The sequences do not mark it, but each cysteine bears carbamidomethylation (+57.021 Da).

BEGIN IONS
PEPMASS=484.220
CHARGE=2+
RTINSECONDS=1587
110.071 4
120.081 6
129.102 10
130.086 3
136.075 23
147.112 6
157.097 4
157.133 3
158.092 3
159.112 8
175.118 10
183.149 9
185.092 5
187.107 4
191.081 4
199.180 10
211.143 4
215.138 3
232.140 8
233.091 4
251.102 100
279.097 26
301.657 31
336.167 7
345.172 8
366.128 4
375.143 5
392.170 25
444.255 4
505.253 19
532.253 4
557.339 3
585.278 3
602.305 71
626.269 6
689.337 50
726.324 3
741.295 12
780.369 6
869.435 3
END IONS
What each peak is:
y1 175.118
y4 505.253
y5 602.305
y5++ 301.657
y6 689.337
y6++ 345.172
b2 279.097
b3 366.128
y1-NH3 158.092
y5-NH3 585.278
y6-H2O++ 336.167
a2 251.102
SP-CO internal 157.097
SP internal 185.092
imm Y 136.075
Proposed sequence: DYSPVCAR
Probability: 0.95
Modified residues: only the fixed ones
Calculated mass: 966.4229 Da
Share of listed intensity explained: 70%
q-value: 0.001
Measured neutral mass: 966.425 Da

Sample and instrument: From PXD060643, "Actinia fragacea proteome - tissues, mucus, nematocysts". Species: Actinia fragacea. The sample: material: nematocysts; extract: SDT buffer protein extract, trypsin digest. Protein cleavage by trypsin. The peptides were measured on Q Exactive HF.